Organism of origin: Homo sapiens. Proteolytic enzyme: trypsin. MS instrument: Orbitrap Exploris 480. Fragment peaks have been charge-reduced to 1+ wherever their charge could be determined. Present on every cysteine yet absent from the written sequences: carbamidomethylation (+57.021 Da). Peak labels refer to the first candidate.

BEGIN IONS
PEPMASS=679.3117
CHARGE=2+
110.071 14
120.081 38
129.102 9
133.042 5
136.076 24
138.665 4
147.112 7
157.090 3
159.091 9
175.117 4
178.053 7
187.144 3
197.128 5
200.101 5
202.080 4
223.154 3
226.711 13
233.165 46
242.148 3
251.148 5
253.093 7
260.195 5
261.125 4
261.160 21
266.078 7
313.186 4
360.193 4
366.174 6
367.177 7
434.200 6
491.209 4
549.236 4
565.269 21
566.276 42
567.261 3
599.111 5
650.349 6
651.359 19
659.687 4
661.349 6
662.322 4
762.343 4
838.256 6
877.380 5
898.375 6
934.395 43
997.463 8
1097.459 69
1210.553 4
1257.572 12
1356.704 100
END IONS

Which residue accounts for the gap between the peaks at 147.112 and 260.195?
The match is leucine or isoleucine (L/I): gap 113.083, residue mass 113.084.

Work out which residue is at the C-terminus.
It is lysine (K).

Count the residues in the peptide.
11 residues in total.

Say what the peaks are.
147.112 [y1], 260.195 [y2], 762.343 [y6], 877.380 [y7], 934.395 [y8], 1097.459 [y9], 549.236 [y9^2], 1210.553 [y10], 261.160 [b2], 129.102 [y1-H2O], 233.165 [a2], 120.081 [imm F], 136.076 [imm Y]

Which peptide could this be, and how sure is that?
FLYGDEEEDLK, firm, 99%

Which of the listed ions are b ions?
b2.

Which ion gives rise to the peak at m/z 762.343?
m/z 762.343, ion y6, the last 6 residues (EEEDLK), charge 1+.